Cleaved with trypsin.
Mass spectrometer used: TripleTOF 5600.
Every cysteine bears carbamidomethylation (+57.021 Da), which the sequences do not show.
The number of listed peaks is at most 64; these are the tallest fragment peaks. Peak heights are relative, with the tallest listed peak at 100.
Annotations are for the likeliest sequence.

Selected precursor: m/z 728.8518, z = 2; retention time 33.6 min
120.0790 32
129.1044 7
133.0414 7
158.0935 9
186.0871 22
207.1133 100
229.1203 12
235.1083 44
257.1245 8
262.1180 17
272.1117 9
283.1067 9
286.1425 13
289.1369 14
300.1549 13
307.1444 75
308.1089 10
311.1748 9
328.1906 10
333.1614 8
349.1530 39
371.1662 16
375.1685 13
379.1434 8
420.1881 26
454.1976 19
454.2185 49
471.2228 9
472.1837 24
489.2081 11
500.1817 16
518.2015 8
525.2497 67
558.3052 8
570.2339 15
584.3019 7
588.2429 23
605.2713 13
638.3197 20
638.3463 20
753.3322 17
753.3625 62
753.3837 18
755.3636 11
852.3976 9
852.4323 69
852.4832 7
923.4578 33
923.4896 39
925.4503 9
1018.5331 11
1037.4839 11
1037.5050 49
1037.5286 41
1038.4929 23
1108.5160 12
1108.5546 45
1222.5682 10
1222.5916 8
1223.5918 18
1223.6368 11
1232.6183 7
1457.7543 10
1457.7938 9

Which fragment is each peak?
307.1444 is y2 +CK, 454.2185 is y3 +F, 525.2497 is y4 +A, 753.3625 is y6 +DI, 852.4323 is y7 +V, 923.4578 is y8 +A, 1037.5050 is y9 +N, 1108.5546 is y10 +A, 1222.5916 is y11 +N, 235.1083 is b2 +SF, 349.1530 is b3 +N, 420.1881 is b4 +A, 605.2713 is b6 +NA, 129.1044 is y1-H2O, 588.2429 is b6-NH3, 207.1133 is a2, 158.0935 is int NA-CO, 186.0871 is int NA, 229.1203 is int DI, 257.1245 is int ANA, 262.1180 is int FN, 286.1425 is int AVD, 300.1549 is int DIA, 308.1089 is int FC, 328.1906 is int VDI, 371.1662 is int NANA, 379.1434 is int AFC, 120.0790 is immonium F

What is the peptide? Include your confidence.
SFNANAVDIAFCK, secure, 99%

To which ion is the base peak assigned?
You are looking at a2 at m/z 207.1133, which corresponds to the first 2 residues (SF), charge 1+, minus CO.

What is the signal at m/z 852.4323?
That peak, m/z 852.4323, is y7: the last 7 residues (VDIAFCK), charge 1+.

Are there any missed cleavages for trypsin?
None were missed.